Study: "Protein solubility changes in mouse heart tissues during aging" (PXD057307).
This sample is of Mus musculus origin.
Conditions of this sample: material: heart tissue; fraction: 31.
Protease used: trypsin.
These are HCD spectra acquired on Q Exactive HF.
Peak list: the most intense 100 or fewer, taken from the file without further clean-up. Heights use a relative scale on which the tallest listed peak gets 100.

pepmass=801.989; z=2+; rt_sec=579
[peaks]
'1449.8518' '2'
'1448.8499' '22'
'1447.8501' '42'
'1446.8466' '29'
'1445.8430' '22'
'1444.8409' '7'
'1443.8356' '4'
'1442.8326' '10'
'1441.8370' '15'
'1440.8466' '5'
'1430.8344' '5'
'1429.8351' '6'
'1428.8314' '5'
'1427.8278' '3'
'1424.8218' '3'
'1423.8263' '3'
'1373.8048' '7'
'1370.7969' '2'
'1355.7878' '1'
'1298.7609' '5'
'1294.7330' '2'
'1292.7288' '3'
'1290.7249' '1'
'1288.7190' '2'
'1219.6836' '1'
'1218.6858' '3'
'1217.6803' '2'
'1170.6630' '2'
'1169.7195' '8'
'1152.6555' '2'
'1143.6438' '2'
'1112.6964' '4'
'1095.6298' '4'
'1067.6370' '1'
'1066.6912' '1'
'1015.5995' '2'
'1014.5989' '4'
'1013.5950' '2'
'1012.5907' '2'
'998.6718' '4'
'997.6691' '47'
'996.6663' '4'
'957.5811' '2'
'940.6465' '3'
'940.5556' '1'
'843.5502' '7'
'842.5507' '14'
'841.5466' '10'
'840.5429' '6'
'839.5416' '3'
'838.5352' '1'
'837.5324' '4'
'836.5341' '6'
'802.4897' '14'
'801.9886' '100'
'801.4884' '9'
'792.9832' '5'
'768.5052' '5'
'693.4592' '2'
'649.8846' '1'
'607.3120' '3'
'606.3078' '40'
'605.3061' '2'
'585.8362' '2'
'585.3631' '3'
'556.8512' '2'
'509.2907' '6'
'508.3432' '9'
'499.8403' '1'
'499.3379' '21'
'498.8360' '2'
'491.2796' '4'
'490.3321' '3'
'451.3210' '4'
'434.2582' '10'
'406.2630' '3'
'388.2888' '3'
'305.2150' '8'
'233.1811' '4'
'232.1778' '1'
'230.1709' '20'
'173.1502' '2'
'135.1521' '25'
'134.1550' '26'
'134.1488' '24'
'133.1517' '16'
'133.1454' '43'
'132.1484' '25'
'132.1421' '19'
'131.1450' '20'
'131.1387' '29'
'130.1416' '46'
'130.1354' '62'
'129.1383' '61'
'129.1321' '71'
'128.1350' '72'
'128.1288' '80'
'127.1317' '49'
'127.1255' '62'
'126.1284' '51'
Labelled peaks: 126.13 [tag reporter], 127.13 [tag reporter], 127.13 [tag reporter], 128.13 [tag reporter], 128.14 [tag reporter], 129.13 [tag reporter], 129.14 [tag reporter], 130.14 [tag reporter], 130.14 [tag reporter], 131.14 [tag reporter], 131.15 [tag reporter], 132.14 [tag reporter], 132.15 [tag reporter], 133.15 [tag reporter], 133.15 [tag reporter], 134.15 [tag reporter], 134.16 [tag reporter], 135.15 [tag reporter], 305.22 [intact tag], 406.26 [a1], 434.26 [b1], 451.32 [y1], 490.33 [y2-H2O], 491.28 [b2], 499.34 [y4++], 499.84 [y4++ isotope], 508.34 [y2], 556.85 [y5++], 585.36 [y6++], 606.31 [b3], 607.31 [b3 isotope], 792.98 [precursor-H2O++], 801.99 [precursor++], 802.49 [precursor++ isotope], 940.65 [y3], 997.67 [y4], 998.67 [y4 isotope], 1067.64 [a5], 1095.63 [b5], 1112.70 [y5], 1152.66 [b6], 1169.72 [y6]
Possible sequences:
#1 (+304.21)-EGDGK(+304.21)GK(+304.21) [99%]
Mods: a TMTpro tag on the N-terminus, a TMTpro tag on K5 and a TMTpro tag on K7
Calculated monoisotopic mass: 1601.9559 Da
Share of listed intensity explained: 76%
Source protein: Succinyl-CoA:3-ketoacid coenzyme A transferase 1, mitochondrial (Oxct1, Q9D0K2)
Position in protein: 287-293
Species: Mus musculus
Observed mass: 1601.963 Da
Order taken from the database: none